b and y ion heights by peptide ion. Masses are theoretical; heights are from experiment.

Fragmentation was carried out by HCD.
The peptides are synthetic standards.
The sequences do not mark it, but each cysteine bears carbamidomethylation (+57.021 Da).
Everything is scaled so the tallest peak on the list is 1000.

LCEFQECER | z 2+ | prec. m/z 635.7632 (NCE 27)
175.119(69) y1+
274.122(575) b2+
304.162(43) y2+
361.150(8) y5++
403.165(256) b3+
434.685(17) y6++
464.192(174) y3+
499.206(9) y7++
550.233(55) b4+
579.221(408) y8++
593.235(306) y4+
678.292(27) b5+
721.293(357) y5+
807.334(14) b6+
868.362(583) y6+
967.365(4) b7+
997.404(1000) y7+
1096.407(4) b8+
1157.435(144) y8+

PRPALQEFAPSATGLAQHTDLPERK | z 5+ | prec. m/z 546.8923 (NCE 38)
147.113(166) y1+
211.629(58) b4++
254.161(511) b2+
265.158(167) y4++
268.171(112) b5++
303.214(255) y2+
321.700(65) y5++
332.200(478) b6++
396.722(724) b7++
422.251(648) b4+
429.738(31) y7++
432.257(60) y3+
470.256(469) b8++
489.263(318) y13+++
498.267(363) y8++
505.775(289) b9++
529.309(1000) y4+
535.335(840) b5+
554.301(130) b10++
562.296(150) y9++
574.304(134) y16+++
597.815(398) y10++
597.817(398) b11++
633.336(42) b12++
642.393(936) y5+
654.357(185) y11++
663.394(458) b6+
682.868(496) y12++
683.859(104) b13++
712.370(87) b14++
733.392(346) y13++
757.420(340) y6+
768.910(248) y14++
768.912(248) b15++
770.401(53) y21+++
792.436(870) b7+
812.426(253) y15++
858.468(636) y7+
860.952(77) y16++
939.505(244) b8+
995.527(407) y8+
1010.542(247) b9+
1123.585(138) y9+
1194.623(168) y10+
1194.627(168) b11+

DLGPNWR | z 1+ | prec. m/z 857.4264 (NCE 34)
175.119(241) y1+
286.140(27) b3+
361.198(72) y2+
383.193(16) b4+
497.235(23) b5+
572.294(41) y4+
629.315(60) y5+
683.315(48) b6+
742.399(1000) y6+

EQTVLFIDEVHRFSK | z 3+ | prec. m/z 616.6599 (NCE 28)
147.113(100) y1+
234.145(32) y2+
258.108(85) b2+
337.690(10) y5++
359.156(14) b3+
381.213(29) y3+
451.746(40) y7++
509.259(68) y8++
537.314(40) y4+
565.801(202) y9++
639.336(590) y10++
674.373(63) y5+
695.878(1000) y11++
745.412(280) y12++
773.442(31) y6+
795.936(483) y13++
902.484(44) y7+
1017.511(84) y8+
1130.595(40) y9+
1277.664(20) y10+